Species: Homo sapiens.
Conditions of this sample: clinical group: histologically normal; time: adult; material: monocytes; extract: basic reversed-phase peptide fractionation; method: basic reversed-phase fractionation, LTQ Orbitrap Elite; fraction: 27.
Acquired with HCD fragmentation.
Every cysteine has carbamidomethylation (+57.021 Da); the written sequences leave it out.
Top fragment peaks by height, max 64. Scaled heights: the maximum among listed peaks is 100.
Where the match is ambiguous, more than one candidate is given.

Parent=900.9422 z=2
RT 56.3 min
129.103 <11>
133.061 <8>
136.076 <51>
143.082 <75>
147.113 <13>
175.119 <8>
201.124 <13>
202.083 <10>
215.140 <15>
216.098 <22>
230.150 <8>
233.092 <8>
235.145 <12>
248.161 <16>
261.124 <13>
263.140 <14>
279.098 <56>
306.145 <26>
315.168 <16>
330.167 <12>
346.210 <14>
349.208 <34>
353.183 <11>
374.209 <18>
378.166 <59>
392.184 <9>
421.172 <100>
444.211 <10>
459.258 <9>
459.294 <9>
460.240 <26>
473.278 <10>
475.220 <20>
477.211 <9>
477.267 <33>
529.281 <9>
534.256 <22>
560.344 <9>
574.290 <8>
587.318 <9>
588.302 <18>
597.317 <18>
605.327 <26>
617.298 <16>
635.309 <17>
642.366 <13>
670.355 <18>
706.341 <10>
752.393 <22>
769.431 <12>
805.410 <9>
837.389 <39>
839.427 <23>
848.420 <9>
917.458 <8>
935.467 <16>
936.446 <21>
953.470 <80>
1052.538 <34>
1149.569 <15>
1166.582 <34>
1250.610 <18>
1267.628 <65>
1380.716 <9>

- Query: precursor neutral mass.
  The calculation (m/z − 1.00728) × 2 returns 1799.870 Da.

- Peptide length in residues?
  15 residues in total.

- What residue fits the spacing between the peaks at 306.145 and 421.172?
  They sit 115.027 apart, and that matches aspartate (D) (residue mass 115.027).

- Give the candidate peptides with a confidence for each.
  (carb)-VYDITNVNSFQQTTK
How sure: high, 99%

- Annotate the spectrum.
  129.103 → y1-H2O
136.076 → immonium Y
143.082 → b1
147.113 → y1
202.083 → internal NS
215.140 → internal IT
216.098 → internal TN
230.150 → y2-H2O
248.161 → y2
279.098 → internal YD
306.145 → b2
315.168 → internal TNV
330.167 → internal DIT
349.208 → y3
392.184 → internal YDI
421.172 → b3
444.211 → internal DITN
459.258 → y4-H2O
460.240 → y4-NH3
477.211 → internal NSFQ
477.267 → y4
534.256 → b4
587.318 → y5-H2O
588.302 → y5-NH3
605.327 → y5
617.298 → b5-H2O
635.309 → b5
752.393 → y6
839.427 → y7
848.420 → b7
935.467 → y8-H2O
936.446 → y8-NH3
953.470 → y8
1052.538 → y9
1166.582 → y10
1250.610 → y11-NH3
1267.628 → y11
1380.716 → y12

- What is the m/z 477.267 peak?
  The ion at m/z 477.267 is y4, corresponding to the last 4 residues (QTTK), charge 1+.